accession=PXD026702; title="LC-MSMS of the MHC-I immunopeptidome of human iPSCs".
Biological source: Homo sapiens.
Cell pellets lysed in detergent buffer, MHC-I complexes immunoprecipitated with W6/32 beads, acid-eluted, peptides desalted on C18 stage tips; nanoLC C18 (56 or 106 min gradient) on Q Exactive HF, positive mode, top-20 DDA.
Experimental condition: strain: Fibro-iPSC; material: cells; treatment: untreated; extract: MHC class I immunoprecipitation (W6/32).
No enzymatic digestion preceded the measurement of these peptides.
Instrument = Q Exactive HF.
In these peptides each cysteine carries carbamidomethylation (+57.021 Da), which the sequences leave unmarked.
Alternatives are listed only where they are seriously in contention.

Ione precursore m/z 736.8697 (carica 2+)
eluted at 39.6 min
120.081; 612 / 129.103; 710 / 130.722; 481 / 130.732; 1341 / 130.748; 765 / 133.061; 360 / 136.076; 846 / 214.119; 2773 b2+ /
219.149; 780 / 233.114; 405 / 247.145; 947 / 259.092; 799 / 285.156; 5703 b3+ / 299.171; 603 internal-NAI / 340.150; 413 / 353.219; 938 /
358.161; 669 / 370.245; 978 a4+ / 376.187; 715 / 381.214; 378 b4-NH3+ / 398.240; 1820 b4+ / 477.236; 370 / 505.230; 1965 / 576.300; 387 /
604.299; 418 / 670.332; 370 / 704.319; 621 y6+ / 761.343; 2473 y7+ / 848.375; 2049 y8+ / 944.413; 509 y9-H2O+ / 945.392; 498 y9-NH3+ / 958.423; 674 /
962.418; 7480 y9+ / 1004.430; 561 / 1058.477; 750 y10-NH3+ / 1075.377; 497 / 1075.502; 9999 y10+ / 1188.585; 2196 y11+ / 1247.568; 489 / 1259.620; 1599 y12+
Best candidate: VNAIINSGPREDST (confident)
Elemental formula: C60H101N19O24
Mass error: -1.2 ppm
Bonds covered: 7 of 13
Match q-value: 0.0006
Source protein: Small ribosomal subunit protein uS7 (RPS5, P46782)
Taxon: Homo sapiens
Residues whose order the peaks leave open: V1-N2, P9-T14